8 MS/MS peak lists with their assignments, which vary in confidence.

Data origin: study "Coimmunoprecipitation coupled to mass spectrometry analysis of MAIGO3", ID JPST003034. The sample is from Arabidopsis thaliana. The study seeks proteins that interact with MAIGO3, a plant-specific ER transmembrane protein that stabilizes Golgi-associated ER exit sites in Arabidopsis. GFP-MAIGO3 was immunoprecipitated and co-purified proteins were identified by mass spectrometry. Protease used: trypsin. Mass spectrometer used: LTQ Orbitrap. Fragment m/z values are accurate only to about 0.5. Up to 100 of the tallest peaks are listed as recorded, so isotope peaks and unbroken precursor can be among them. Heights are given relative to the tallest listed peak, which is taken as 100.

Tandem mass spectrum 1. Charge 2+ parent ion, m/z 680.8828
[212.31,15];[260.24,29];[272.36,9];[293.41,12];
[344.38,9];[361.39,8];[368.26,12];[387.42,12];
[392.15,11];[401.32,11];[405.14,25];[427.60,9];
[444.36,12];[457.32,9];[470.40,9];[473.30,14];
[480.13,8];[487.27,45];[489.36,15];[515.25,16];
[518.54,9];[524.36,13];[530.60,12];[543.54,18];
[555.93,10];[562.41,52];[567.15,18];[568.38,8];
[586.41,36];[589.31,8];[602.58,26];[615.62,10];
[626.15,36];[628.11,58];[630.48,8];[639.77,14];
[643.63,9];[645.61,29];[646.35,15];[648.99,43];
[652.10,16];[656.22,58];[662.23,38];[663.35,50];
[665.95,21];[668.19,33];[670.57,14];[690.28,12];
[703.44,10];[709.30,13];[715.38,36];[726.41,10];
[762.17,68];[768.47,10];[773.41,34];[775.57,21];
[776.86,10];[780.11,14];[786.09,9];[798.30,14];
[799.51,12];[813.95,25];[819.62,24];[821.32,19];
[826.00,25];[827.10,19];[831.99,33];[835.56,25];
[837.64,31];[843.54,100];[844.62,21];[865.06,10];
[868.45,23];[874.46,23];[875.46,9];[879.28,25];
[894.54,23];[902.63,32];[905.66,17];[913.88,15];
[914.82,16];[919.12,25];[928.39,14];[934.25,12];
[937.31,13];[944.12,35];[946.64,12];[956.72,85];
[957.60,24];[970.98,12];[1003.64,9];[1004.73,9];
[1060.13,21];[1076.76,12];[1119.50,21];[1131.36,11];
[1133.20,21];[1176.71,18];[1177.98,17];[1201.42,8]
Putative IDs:
* LAGYIQEVQLAR [99%]
Modified residues: none
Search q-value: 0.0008
Labelled peaks: y7 = 843.54, y8 = 956.72, y4 = 487.27, y6 = 715.38, y5 = 586.41, b4 = 405.14, y8 M+1 = 957.60, b8 = 874.46, y9 = 1119.50, y7 M+1 = 844.62, y10 = 1176.71, b6 = 646.35, b8 M+1 = 875.46

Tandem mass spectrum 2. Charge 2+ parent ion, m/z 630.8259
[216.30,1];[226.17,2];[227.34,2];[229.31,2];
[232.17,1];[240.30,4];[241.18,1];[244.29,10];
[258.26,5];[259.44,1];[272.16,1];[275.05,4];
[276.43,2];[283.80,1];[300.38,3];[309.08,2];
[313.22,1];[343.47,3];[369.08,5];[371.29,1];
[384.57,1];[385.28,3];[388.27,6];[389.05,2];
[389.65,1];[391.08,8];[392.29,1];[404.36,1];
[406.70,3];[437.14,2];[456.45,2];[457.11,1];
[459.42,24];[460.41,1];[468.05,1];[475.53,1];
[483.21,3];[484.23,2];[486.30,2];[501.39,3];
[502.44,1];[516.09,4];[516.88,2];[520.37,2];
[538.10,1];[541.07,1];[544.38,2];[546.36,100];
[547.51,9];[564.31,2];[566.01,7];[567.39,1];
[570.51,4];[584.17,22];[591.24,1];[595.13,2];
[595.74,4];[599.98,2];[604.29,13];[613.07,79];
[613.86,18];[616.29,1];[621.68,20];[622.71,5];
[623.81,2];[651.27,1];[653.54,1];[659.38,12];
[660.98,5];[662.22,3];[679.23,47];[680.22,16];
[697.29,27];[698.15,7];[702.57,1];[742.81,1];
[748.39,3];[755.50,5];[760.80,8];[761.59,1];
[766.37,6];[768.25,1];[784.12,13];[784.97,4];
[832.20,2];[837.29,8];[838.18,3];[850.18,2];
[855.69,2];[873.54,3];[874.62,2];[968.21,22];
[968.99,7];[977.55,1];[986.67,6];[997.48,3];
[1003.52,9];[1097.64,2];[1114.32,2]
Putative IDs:
* EQENTISALQK [99%]
Modified residues: none
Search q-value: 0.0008
Labelled peaks: y5 = 546.36, b6-H2O = 697.29, y4 = 459.42, b5-H2O = 584.17, prec-H2O^2+ = 621.68, y6 = 659.38, y9 = 1003.52, y5 M+1 = 547.51, b6-H2O M+1 = 698.15, y3 = 388.27, b3-H2O = 369.08, b2-H2O = 240.30, y2 = 275.05, b4-H2O = 483.21, b8 = 873.54, b4 = 501.39, b8 M+1 = 874.62, y4 M+1 = 460.41, b4 M+1 = 502.44

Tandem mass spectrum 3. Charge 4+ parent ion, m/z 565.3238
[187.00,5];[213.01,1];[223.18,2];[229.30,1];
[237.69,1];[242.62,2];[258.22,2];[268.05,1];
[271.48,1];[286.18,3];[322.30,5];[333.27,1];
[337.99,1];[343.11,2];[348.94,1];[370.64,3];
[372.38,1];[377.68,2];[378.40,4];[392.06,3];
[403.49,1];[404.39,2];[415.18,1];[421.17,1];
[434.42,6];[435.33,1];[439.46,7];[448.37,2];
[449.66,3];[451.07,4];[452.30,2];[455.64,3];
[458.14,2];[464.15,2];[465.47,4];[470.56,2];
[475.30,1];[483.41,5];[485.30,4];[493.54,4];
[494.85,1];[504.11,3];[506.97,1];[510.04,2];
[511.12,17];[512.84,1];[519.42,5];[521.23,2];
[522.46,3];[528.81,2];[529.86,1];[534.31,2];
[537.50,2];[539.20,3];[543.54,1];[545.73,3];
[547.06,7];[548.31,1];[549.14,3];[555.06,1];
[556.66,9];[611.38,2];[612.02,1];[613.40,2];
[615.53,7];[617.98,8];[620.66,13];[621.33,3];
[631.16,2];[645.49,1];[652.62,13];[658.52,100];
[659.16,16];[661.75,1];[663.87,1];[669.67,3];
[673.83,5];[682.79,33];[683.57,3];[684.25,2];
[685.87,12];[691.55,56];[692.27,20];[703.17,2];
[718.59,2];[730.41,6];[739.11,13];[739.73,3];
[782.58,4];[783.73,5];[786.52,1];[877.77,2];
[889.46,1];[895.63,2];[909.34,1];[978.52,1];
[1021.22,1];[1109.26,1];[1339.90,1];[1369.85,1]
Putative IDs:
* DAVLNRLIETLSTESILSKR [80%]
* DAVINRLIETLSTESILSKR [20%]
Labelled peaks for the leading candidate: y17^3+ = 658.52, y18^3+ = 691.55, y12^2+ = 682.79, y9^2+ = 511.12, y13^2+ = 739.11, y16^3+ = 620.66, y18-NH3^3+ or y18-H2O^3+ = 685.87, y11^2+ = 617.98, b2 = 187.00, b7 = 782.58, a3 = 258.22, b8^2+ = 448.37

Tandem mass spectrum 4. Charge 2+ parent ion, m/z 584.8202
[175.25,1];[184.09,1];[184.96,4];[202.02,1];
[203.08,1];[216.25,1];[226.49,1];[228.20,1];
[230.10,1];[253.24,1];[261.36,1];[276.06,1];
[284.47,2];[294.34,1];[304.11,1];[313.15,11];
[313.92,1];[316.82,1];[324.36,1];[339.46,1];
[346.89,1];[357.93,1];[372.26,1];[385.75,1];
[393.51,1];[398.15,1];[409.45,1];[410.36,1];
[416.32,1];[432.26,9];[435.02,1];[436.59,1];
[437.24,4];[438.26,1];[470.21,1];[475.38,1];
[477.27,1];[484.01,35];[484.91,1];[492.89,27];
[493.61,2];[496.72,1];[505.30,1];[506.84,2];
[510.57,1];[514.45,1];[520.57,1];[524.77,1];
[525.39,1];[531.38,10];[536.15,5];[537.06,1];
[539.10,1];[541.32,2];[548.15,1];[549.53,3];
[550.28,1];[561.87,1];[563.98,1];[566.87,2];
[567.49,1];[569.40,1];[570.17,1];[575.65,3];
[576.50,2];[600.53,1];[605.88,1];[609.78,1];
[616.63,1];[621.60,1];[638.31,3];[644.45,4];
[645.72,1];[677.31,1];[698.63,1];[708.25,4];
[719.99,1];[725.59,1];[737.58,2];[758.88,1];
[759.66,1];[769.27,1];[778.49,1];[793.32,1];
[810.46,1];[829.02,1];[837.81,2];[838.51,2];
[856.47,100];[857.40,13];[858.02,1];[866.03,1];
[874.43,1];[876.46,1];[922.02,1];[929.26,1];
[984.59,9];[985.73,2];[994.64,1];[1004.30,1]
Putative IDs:
* AIQPDIVQER [99%]
Modified residues: none
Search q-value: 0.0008
Labelled peaks: y7 = 856.47, y8-H2O^2+ = 484.01, y8^2+ = 492.89, y7 M+1 = 857.40, b3 = 313.15, y4 = 531.38, y3 = 432.26, y8 = 984.59, b2 = 184.96, y5 = 644.45, y9^2+ = 549.53, b6 = 638.31, y8 M+1 = 985.73, y7-H2O = 838.51

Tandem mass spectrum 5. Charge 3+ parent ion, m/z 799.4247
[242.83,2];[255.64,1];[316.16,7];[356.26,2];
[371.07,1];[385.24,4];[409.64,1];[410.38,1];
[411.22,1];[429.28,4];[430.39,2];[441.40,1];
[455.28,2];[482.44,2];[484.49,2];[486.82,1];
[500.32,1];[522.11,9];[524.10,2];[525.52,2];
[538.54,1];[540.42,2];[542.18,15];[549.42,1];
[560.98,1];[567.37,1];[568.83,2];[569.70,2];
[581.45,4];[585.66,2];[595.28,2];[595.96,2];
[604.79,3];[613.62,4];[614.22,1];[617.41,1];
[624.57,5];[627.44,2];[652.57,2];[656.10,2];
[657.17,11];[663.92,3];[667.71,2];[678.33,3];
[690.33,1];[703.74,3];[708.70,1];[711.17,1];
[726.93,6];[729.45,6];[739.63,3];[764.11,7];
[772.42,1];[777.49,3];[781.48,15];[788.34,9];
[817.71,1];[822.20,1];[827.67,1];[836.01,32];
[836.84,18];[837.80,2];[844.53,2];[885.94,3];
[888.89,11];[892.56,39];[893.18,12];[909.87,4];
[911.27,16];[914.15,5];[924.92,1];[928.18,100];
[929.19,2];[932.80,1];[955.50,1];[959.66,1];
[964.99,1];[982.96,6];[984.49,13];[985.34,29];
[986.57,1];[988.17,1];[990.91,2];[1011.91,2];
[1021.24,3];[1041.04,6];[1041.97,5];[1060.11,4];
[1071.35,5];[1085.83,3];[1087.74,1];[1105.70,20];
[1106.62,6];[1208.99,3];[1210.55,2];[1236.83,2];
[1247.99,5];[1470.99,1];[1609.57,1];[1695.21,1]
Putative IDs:
* SVEIIALPVDLASEDPSEKIDR [90%]
Modified residues: none
Labelled peaks: y17^2+ = 928.18, y16^2+ = 892.56, y15^2+ = 836.01, y20^2+ = 1105.70, b5 = 542.18, y18^2+ = 984.49, y18^3+ = 657.17, b3 = 316.16, y19^2+ = 1041.04, b4 = 429.28, y3-H2O = 385.24

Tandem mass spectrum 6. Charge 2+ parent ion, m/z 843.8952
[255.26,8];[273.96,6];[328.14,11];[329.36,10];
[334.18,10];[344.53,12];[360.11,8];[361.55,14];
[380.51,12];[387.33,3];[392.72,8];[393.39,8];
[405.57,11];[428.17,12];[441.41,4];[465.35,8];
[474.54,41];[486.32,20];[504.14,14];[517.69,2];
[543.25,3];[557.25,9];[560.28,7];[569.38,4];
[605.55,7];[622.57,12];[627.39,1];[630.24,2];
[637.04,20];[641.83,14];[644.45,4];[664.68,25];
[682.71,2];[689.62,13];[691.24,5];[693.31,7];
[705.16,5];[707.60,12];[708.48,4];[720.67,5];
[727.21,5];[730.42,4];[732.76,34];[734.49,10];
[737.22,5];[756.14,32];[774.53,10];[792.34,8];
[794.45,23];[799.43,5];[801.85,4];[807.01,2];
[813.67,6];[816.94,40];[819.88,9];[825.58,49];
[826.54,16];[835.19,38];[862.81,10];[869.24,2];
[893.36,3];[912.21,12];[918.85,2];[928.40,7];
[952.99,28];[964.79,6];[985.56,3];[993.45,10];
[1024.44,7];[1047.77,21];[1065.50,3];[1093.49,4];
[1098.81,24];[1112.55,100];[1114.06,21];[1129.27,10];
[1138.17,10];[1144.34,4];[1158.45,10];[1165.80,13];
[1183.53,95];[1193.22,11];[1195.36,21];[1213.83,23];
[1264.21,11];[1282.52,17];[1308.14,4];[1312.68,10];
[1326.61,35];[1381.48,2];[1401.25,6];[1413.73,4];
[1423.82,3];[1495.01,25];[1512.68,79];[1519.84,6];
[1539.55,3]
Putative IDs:
* SDAMVASYQEMLSVR [99%]
Modified residues: none
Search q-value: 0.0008
Labelled peaks: y9 = 1112.55, y10 = 1183.53, b14 = 1512.68, b8 = 825.58, y4 = 474.54, prec-H2O^2+ = 835.19, b12 = 1326.61, b11-H2O = 1195.36, b5-H2O = 486.32, y11 = 1282.52, b8 M+1 = 826.54, y11^2+ = 641.83, b5 = 504.14, y12^2+ = 707.60, y6 = 734.49, b6-H2O = 557.25, y5 = 605.55, b7-H2O = 644.45, b4-H2O = 387.33, b10-NH3 = 1065.50

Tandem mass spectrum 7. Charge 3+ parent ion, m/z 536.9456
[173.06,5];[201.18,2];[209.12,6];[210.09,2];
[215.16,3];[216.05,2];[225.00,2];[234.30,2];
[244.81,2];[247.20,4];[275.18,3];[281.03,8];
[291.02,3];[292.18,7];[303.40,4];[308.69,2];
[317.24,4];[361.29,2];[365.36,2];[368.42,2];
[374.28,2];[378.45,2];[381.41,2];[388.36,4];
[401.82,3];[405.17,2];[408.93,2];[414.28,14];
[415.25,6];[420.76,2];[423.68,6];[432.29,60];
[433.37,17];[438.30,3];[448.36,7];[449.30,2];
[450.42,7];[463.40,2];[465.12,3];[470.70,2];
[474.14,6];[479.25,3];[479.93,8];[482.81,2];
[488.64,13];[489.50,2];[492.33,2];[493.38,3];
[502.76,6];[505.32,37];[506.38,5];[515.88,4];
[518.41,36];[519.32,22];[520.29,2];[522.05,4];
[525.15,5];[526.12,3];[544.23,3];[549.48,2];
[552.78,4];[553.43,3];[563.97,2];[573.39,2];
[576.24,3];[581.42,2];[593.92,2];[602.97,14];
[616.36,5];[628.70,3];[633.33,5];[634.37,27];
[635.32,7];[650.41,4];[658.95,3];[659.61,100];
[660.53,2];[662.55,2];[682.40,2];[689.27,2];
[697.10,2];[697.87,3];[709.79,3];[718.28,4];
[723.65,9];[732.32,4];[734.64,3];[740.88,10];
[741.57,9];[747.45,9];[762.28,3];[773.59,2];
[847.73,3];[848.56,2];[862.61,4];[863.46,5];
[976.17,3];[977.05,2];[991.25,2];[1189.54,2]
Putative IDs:
* YKLEAEIEGSGERK [60%]
* KYKLEAEIEGSGER [30%]
Labelled peaks for the leading candidate: y12^2+ = 659.61, y3 = 432.29, y3 M+1 = 433.37, y3-H2O = 414.28, y11^2+ = 602.97, b8^2+ or b13^3+ = 488.64, y13^2+ = 723.65, b8-H2O^2+ = 479.93, b2 = 292.18, y9^2+ = 502.76, y6 = 633.33, y5 = 576.24, b2-NH3 = 275.18, y7 = 762.28, y8^2+ = 438.30

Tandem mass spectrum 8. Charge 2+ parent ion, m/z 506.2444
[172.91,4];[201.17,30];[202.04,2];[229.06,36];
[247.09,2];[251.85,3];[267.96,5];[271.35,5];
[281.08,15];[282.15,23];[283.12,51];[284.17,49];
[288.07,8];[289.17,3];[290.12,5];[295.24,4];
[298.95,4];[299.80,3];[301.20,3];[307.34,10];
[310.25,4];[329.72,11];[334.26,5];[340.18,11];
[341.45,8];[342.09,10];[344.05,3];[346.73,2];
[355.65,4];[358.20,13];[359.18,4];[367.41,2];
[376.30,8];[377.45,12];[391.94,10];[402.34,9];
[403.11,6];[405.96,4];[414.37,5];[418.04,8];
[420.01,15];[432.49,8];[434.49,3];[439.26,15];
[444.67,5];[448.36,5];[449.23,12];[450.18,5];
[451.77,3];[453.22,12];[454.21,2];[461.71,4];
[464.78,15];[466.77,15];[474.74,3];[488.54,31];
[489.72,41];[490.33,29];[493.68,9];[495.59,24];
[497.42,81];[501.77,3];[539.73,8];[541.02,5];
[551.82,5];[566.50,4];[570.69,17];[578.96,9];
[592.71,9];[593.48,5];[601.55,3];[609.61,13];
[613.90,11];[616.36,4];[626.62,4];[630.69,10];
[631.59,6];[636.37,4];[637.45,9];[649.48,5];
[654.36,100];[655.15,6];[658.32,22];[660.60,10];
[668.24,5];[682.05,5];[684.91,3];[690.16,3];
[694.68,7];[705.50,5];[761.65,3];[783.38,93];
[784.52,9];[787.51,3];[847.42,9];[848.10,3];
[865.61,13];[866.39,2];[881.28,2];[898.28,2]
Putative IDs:
* DLEFSLC(cam)K [75%]
Labelled peaks: y5 = 654.36, y6 = 783.38, prec-H2O^2+ = 497.42, b2 = 229.06, a2 = 201.17, b3 = 358.20, b3-H2O = 340.18, y6 M+1 = 784.52, b7-H2O = 847.42, y2-NH3 = 290.12, b6 = 705.50, y5-H2O = 636.37, b3 M+1 = 359.18